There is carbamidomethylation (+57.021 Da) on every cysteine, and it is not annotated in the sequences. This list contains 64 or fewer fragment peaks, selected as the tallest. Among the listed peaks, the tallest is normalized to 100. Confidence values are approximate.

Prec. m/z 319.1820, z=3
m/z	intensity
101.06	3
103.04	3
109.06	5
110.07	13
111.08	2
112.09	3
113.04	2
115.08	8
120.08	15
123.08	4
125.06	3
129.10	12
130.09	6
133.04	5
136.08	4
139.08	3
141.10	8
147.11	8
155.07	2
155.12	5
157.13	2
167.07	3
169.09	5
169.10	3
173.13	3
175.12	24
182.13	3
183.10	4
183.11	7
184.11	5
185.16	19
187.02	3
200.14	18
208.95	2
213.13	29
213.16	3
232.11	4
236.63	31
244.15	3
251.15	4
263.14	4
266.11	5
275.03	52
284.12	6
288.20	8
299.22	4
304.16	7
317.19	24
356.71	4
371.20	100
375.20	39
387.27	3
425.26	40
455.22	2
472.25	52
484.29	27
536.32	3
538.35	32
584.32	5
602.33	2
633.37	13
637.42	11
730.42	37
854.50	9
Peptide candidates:
- RVDLPAER	0.98
Calculated monoisotopic mass: 954.5247 Da
Precursor error: -0.5 ppm
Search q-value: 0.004
Order not shown by the fragments: R1-D3
Peak annotations:
101.06	3	none
103.04	3	none
109.06	5	none
110.07	13	none
111.08	2	none
112.09	3	immonium R-NH3
113.04	2	none
115.08	8	none
120.08	15	b2-NH3^2
123.08	4	none
125.06	3	none
129.10	12	none
130.09	6	none
133.04	5	none
136.08	4	none
139.08	3	none
141.10	8	none
147.11	8	none
155.07	2	none
155.12	5	none
157.13	2	none
167.07	3	none
169.09	5	none
169.10	3	none
173.13	3	none
175.12	24	y1
182.13	3	none
183.10	4	none
183.11	7	none
184.11	5	none
185.16	19	none
187.02	3	none
200.14	18	none
208.95	2	none
213.13	29	none
213.16	3	none
232.11	4	none
236.63	31	y4^2
244.15	3	none
251.15	4	none
263.14	4	none
266.11	5	none
275.03	52	none
284.12	6	none
288.20	8	none
299.22	4	none
304.16	7	y2
317.19	24	none
356.71	4	none
371.20	100	b3
375.20	39	y3
387.27	3	none
425.26	40	none
455.22	2	y4-NH3
472.25	52	y4
484.29	27	b4
536.32	3	none
538.35	32	none
584.32	5	none
602.33	2	none
633.37	13	none
637.42	11	none
730.42	37	none
854.50	9	none

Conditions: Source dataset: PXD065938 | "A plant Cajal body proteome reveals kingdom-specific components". The sample derives from Nicotiana benthamiana. The sample: material: leaf nuclear fractions and isolated Cajal bodies; extract: fluorescence-activated sorted nuclei and particles, crosslink reversed; method: label-free, Orbitrap Exploris 480, top20 HCD; pooled peak list. Digestion protease: trypsin. Note that fragments of known charge are reported as if singly charged.